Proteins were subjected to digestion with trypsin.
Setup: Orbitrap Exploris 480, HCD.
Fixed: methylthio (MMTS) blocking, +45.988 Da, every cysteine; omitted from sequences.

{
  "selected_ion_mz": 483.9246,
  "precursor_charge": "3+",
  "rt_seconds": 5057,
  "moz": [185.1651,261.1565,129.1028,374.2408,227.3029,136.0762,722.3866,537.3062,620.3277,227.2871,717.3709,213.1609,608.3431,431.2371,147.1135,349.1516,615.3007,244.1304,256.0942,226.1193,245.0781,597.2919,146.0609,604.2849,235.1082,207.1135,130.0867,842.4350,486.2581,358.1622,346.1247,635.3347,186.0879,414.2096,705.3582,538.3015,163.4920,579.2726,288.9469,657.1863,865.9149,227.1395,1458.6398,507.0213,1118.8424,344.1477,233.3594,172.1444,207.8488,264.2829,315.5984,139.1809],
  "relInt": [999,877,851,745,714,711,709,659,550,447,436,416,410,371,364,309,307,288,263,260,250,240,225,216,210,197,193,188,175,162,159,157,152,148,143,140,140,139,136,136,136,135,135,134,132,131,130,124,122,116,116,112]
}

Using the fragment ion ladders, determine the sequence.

The neutral mass calculated from the precursor m/z 483.9246 and charge 3+ is 1448.752 Da.

y series from the C-terminal end, starting value H2O + H+ (19.018):
y1 147.1135: +128.0957 = K
y2 261.1565: +114.0430 = N
y3 374.2408: +113.0843 = L/I
y4 537.3062: +163.0654 = Y
y5 608.3431: +71.0369 = A
y6 722.3866: +114.0435 = N
Beyond the last y ion, up to the whole peptide (MH+): 727.37 = an unassigned stretch

With a proton (1.007) as the starting point, the b ladder from the N-terminus reads:
b2 213.1609: +212.1536 = a gap (could be L/I + V, in either order)
b? 486.2581: +273.0972 = a gap (could be S + W, in either order)
b? 615.3007: +129.0426 = E
b? 842.4350: +227.1343 = a gap (could be A + R, or L/I + N, or Q + V, in either order)

Between the cleavages of b 615.3007 and y 722.3866, by the precursor mass: 113.08 = L/I

Putting the steps together: [212.1536 Da][273.0972 Da]ELNAYLNK. This is not a full sequence. Any L could be I.

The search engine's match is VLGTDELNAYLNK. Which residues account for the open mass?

212.1536: VL, 212.152 by calculation
273.0972: GTD, 273.096 by calculation
The whole peptide comes to 1448.751 Da, against 1448.752 measured.

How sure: 99%
Marked peaks:
y1-H2O: 129.1028
y1-NH3: 130.0867
imm Y: 136.0762
y1: 147.1135
a2: 185.1651
int. NA: 186.0879
int. AY-CO: 207.1135
b2: 213.1609
int. AY: 235.1082
y2-NH3: 244.1304
int. DE: 245.0781
y2: 261.1565
int. TDE: 346.1247
int. NAY: 349.1516
int. DEL: 358.1622
y3: 374.2408
b5: 486.2581
y4: 537.3062
b6-H2O: 597.2919
y5: 608.3431
b6: 615.3007
y6-NH3: 705.3582
y6: 722.3866
b8: 842.4350